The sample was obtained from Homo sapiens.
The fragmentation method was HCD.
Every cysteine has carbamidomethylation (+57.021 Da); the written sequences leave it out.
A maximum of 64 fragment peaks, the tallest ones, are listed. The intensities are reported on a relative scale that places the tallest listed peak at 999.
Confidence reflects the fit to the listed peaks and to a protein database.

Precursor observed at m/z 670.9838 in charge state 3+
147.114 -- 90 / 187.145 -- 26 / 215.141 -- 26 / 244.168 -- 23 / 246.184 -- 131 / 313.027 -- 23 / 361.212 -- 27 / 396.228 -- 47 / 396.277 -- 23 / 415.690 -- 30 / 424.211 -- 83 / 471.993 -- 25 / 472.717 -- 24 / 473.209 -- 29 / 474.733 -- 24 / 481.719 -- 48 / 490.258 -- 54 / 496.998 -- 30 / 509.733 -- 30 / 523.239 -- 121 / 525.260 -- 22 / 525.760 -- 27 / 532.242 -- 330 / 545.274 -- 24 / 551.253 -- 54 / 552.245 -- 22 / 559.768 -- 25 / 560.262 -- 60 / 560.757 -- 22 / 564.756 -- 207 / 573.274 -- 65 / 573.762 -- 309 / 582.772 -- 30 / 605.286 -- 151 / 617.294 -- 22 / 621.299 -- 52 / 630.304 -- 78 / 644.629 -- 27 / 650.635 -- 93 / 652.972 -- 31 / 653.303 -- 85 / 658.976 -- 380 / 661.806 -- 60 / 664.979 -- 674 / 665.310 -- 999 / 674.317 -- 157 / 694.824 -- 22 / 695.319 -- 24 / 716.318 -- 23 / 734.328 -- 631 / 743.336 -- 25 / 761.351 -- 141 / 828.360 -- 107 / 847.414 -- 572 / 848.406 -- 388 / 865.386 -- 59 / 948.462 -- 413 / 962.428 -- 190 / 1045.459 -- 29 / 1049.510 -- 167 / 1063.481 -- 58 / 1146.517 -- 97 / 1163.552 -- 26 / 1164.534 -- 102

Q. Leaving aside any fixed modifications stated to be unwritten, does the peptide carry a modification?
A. No modifications to list.

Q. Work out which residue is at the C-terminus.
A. Lysine [K].

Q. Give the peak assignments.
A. 147.11 [y1 +K], 246.18 [y2 +V], 361.21 [y3 +D], 490.26 [y4 +E], 605.29 [y5 +D], 734.33 [y6 +E], 847.41 [y7 +I], 424.21 [y7^2], 948.46 [y8 +T], 474.73 [y8^2], 1049.51 [y9 +T], 525.26 [y9^2], 1163.55 [y10 +N], 848.41 [b8], 1164.53 [b11 +NTT], 582.77 [b11^2], 761.35 [b14^2 +IED], 716.32 [y6-18], 415.69 [y7-17^2], 573.27 [y10-18^2], 617.29 [y11-17^2], 472.72 [b9-18^2], 473.21 [b9-17^2], 523.24 [b10-18^2], 573.76 [b11-18^2], 630.30 [b12-18^2], 695.32 [b13-17^2], 664.98 [parent-18^3], 665.31 [parent-17^3], 187.15 [int. TI-28], 215.14 [int. TI], 525.76 [y9^2 M+1]

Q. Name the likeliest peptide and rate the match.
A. VKESTESSNTTIEDEDVK (confidence 99%)

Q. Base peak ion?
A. Identity of m/z 665.310: parent-17^3 - the whole peptide after loss of ammonia.

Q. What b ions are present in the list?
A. b8, b11 and b14.